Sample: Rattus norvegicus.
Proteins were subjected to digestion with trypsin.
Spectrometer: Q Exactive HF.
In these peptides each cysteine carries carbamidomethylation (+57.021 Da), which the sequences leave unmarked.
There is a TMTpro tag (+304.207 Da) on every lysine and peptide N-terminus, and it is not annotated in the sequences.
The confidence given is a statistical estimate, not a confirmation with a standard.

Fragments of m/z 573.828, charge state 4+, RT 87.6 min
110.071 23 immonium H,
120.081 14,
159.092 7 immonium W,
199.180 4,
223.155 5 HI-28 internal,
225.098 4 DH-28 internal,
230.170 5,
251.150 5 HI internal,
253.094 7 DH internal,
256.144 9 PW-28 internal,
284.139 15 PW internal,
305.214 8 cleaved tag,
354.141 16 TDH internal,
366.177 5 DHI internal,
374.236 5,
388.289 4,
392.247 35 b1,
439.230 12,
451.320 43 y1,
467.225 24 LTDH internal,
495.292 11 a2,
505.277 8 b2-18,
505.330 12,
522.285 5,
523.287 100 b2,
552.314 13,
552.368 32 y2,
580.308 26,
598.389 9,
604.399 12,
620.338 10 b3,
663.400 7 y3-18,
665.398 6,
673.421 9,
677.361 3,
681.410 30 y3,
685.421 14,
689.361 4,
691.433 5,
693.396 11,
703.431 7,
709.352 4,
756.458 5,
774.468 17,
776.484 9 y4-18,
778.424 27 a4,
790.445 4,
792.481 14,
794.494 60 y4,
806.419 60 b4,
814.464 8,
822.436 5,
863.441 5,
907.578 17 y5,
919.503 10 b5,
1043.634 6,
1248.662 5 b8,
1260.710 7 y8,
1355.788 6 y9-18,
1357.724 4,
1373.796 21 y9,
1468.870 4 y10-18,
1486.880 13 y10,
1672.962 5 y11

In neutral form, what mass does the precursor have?
2291.283 Da, the result of (m/z minus 1.00728) times 4.

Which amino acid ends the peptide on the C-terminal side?
Lysine, written K.

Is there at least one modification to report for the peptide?
No modification to report.

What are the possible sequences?
SMPWILTDHILETK (almost certain, 99%)

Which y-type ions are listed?
y1, y2, y3, y4, y5, y8, y9, y10 and y11.

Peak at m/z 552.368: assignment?
The peak at m/z 552.368 is the ion y2, which here means the last 2 residues (TK), charge 1+.

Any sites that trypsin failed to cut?
None present.